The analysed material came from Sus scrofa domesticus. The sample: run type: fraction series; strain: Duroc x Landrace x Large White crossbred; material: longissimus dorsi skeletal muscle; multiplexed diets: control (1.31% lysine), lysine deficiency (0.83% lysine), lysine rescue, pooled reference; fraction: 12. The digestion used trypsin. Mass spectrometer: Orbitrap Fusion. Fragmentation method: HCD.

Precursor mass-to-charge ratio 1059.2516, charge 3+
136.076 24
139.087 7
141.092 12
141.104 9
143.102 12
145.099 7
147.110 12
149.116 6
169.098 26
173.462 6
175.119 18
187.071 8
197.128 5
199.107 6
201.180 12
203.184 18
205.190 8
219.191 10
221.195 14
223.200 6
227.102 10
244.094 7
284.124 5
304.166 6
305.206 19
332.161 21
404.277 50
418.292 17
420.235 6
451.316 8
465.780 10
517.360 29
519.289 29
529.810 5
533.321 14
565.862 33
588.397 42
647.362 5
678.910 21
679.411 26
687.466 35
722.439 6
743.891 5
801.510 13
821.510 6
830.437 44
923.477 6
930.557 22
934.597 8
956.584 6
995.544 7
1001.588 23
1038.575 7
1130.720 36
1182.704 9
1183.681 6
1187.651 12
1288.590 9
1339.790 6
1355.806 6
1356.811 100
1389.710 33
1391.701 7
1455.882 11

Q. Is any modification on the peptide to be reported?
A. Yes, this peptide carries an iTRAQ 8-plex tag on the N-terminus and an iTRAQ 8-plex tag on K22.

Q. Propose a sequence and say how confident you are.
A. [+304.2054]-VLAVNEAGESDPAYVPEPVLVK[+304.2054]DR (secure)

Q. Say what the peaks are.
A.
imm(Y) 136.076
internal PA 169.098
y1 175.119
internal GE 187.071
internal VP 197.128
internal PE-CO 199.107
internal PE 227.102
internal NE 244.094
internal DPA 284.124
internal PAY 332.161
b1 404.277
b2 517.360
y7^2 565.862
b3 588.397
y9^2 678.910
y9^2+i 679.411
b4 687.466
y3 722.439
b5 801.510
y4 821.510
b6 930.557
y5 934.597
b7 1001.588
y7 1130.720
b9 1187.651
y9-NH3 1339.790
y9 1356.811
b11 1389.710
y10 1455.882

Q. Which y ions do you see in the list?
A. y1, y3, y4, y5, y7, y9 and y10.

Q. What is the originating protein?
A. Titin (A0A480SN35), residues 11964 to 11987 (not unique: other genes encoding it, 19).